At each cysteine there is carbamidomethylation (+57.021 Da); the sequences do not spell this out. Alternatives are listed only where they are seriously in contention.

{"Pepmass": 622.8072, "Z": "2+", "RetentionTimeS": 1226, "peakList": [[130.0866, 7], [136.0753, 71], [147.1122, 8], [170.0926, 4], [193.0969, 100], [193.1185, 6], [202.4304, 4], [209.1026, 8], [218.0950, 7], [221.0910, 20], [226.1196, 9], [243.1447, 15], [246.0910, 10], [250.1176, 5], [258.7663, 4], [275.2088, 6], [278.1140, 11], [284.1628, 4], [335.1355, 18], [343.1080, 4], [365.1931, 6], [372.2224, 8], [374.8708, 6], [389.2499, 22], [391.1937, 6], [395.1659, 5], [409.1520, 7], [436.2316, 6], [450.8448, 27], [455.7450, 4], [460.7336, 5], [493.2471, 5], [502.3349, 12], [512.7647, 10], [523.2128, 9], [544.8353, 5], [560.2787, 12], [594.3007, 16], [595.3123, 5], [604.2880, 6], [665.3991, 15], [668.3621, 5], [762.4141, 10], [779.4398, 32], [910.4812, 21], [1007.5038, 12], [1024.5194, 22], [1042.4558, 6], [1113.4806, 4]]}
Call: GYNMNYINKK - 99%
Modified residues: none
Molecular formula: C55H85N15O16S
Calculated mass: 1243.6019 Da
Precursor mass error: -1.7 ppm
Backbone bonds with an ion: 9 of 9
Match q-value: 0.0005
Peak annotations:
ion	m/z
y1-NH3	130.0866
imm Y	136.0753
y1	147.1122
a2	193.0969
internal NM-CO	218.0950
b2	221.0910
internal NK	243.1447
internal NM	246.0910
internal YN-CO	250.1176
y2	275.2088
internal YN	278.1140
b3	335.1355
y3-NH3	372.2224
y3	389.2499
internal YNM	409.1520
y7 2+	455.7450
y4	502.3349
y8 2+	512.7647
y9 2+	594.3007
y5	665.3991
y6-NH3	762.4141
y6	779.4398
y7	910.4812
y8-NH3	1007.5038
y8	1024.5194

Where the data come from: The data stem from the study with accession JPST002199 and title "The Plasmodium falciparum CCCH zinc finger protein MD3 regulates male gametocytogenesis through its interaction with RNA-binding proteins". The sample: organism: Plasmodium falciparum. Proteins were digested with trypsin. Fragmentation by HCD.